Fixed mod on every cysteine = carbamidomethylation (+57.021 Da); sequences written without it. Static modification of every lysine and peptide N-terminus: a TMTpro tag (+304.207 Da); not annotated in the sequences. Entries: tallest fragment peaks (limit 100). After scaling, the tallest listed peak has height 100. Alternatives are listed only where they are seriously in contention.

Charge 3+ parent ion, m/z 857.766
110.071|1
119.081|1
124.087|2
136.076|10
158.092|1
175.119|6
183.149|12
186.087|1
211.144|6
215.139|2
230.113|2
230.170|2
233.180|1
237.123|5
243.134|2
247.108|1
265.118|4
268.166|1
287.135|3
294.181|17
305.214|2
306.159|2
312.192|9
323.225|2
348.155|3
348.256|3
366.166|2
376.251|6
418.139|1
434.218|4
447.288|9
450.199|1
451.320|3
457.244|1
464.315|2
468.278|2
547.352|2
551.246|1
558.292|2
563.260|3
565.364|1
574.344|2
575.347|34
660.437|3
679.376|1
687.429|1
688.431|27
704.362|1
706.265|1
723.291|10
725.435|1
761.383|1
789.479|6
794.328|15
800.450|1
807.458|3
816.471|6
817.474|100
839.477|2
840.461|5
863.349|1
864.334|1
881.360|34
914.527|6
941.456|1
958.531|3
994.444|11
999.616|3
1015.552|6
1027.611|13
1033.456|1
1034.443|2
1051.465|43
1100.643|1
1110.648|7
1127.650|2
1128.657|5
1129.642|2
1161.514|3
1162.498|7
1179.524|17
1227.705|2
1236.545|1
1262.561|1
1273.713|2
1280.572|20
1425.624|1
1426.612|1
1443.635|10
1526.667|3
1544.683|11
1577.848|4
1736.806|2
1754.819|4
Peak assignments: [(817.474, "b5"), (1051.465, "y9"), (575.347, "b3"), (881.360, "y7"), (688.431, "b4"), (1280.572, "y11"), (294.181, "internal PIT-H2O"), (1179.524, "y10"), (794.328, "y6"), (1027.611, "b7"), (183.149, "internal PI-CO"), (1544.683, "y13"), (994.444, "y8"), (1443.635, "y12"), (723.291, "y5"), (136.076, "imm. Y"), (312.192, "internal PIT"), (447.288, "b2"), (1110.648, "b8-H2O"), (1162.498, "y10-NH3"), (376.251, "b1"), (789.479, "a5"), (211.144, "internal PI"), (914.527, "b6"), (175.119, "y1"), (237.123, "internal TY-CO"), (1128.657, "b8"), (1577.848, "b12"), (1754.819, "y15"), (434.218, "y3"), (265.118, "internal TY"), (563.260, "y4"), (1161.514, "y10-H2O"), (660.437, "a4"), (348.256, "a1"), (287.135, "internal TQG"), (1526.667, "y13-H2O"), (999.616, "a7"), (348.155, "internal TYT-H2O"), (230.113, "internal TQ"), (305.214, "tag ion"), (1273.713, "b9-H2O"), (306.159, "y2"), (243.134, "internal LE"), (1736.806, "y15-H2O"), (215.139, "internal IT"), (547.352, "a3"), (366.166, "internal TYT"), (1034.443, "y9-NH3"), (418.139, "internal CEQ"), (186.087, "internal QG"), (1262.561, "y11-H2O"), (1033.456, "y9-H2O"), (450.199, "internal YTQG"), (247.108, "internal TY-H2O"), (158.092, "y1-NH3"), (864.334, "y7-NH3"), (1426.612, "y12-NH3"), (1425.624, "y12-H2O"), (706.265, "y5-NH3"), (704.362, "internal PITYTQ"), (800.450, "b5-NH3"), (863.349, "y7-H2O")]
Suggested sequence: AAQLEPITYTQGLSACEQMR
How sure: secure, 99%
Mods: only the fixed ones; Calculated mass: 2570.2793 Da; Bond coverage: 19 of 19; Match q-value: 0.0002; From protein: RCG21806 (Rhof, A6J167); Protein positions: 147-166

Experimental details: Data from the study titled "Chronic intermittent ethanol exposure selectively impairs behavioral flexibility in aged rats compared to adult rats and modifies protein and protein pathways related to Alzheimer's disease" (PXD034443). Sample organism: Rattus norvegicus. Conditions of this sample: material: hippocampus; time: aged (70 weeks old at start); tmt mix: ethanol gavage and water gavage rats; fraction: 23. The proteins had been digested by trypsin. What were the spectra measured on? Q Exactive HF.